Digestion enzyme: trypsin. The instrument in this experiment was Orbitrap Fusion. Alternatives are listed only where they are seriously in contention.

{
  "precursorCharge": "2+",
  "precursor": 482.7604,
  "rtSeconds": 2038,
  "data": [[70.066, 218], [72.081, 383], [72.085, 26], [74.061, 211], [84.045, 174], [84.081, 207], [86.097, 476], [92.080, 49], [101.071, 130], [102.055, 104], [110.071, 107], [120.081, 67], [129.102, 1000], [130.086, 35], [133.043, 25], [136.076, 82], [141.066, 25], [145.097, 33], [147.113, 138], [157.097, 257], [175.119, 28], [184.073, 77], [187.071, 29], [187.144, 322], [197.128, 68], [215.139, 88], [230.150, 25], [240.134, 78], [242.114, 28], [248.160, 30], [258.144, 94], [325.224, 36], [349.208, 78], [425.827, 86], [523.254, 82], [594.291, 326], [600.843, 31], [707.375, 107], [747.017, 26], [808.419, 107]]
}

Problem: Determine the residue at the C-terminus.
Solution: Lysine, written K.

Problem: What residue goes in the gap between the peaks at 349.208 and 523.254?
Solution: Peak-to-peak difference 174.046; matches cysteine (C) with propionamide, residue mass 174.046.

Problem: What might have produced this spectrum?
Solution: GVTIAC(+71.04)TTK, fairly confident, 90%

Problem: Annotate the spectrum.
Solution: 129.102 (a2), 86.097 (immonium L/I), 72.081 (immonium V), 594.291 (y5), 187.144 (internal-TI-CO), 157.097 (b2), 74.061 (immonium T), 84.081 (immonium K-NH3), 147.113 (y1), 808.419 (y7), 707.375 (y6), 258.144 (b3), 215.139 (internal-TI), 523.254 (y4), 240.134 (b3-H2O), 349.208 (y3), 197.128 (internal-TI-H2O), 130.086 (y1-NH3), 248.160 (y2), 230.150 (a3)

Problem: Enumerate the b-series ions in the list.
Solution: b2 and b3.

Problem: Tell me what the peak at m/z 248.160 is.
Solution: Peak at m/z 248.160, assigned y2: the last 2 residues (TK), charge 1+.

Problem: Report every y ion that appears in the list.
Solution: y1, y2, y3, y4, y5, y6 and y7.